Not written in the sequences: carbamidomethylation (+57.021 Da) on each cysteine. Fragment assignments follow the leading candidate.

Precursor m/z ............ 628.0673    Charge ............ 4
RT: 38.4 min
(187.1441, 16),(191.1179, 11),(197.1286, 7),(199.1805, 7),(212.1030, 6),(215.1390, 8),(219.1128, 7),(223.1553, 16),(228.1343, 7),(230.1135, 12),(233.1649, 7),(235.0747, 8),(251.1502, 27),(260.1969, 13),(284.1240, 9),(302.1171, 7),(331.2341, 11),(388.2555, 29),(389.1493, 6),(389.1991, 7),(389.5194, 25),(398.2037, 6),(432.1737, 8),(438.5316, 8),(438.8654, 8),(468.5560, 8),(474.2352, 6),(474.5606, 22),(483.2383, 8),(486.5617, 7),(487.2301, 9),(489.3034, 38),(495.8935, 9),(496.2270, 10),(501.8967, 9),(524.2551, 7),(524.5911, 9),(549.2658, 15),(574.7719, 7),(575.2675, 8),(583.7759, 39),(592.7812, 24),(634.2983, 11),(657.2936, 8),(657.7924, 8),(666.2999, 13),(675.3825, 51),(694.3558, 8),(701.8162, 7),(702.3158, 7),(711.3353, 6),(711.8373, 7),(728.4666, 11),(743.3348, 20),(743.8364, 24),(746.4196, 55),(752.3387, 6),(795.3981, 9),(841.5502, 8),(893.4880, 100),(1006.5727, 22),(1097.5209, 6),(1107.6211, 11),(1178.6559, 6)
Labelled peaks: 187.14 -> int TI-CO; 191.12 -> int FA-CO; 197.13 -> int TI-H2O; 212.10 -> int TGA-H2O; 215.14 -> int TI; 219.11 -> int FA; 223.16 -> a2; 230.11 -> int TGA; 235.07 -> int SM(+15.99); 251.15 -> b2; 260.20 -> y2; 331.23 -> y3; 388.26 -> y4; 389.20 -> b7-H2O^2; 398.20 -> b7^2; 483.24 -> b9-H2O^2; 489.30 -> y5; 501.90 -> b14^3; 549.27 -> b10^2; 583.78 -> b11-H2O^2; 592.78 -> b11^2; 657.29 -> b12-H2O^2; 657.79 -> b12-H2O^2+i; 666.30 -> b12^2; 675.38 -> y6; 694.36 -> b6; 701.82 -> b13^2; 702.32 -> b13^2+i; 743.33 -> b14-H2O^2; 743.84 -> b14-H2O^2+i; 746.42 -> y7; 752.34 -> b14^2; 795.40 -> b7; 893.49 -> y8; 1006.57 -> y9; 1097.52 -> b10; 1107.62 -> y10; 1178.66 -> y11
Match: HLKGEETSTNSM(+15.99)ATIFAWTGALK
Match confidence: near certain
Could also be: nothing close
Chemical formula: C110H173N29O36S | Calculated monoisotopic mass: 2508.2319 Da | Mass error: +3.3 ppm | Matched intensity: 74% | Backbone bonds with an ion: 15 of 22 | Organism: Acetivibrio thermocellus | Residues whose order the peaks leave open: H1-L2, K3-E6, S8-N10, L22-K23

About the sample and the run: Conditions of this sample: organism: SEM1b microbial consortium (Ruminiclostridium thermocellum, Coprothermobacter proteolyticus, Methanothermobacter thermautotrophicus and others); material: cells from culture; medium: spruce cellulose medium; time: 23 h. Cleavage enzyme: trypsin. Acquisition: HCD on Q Exactive.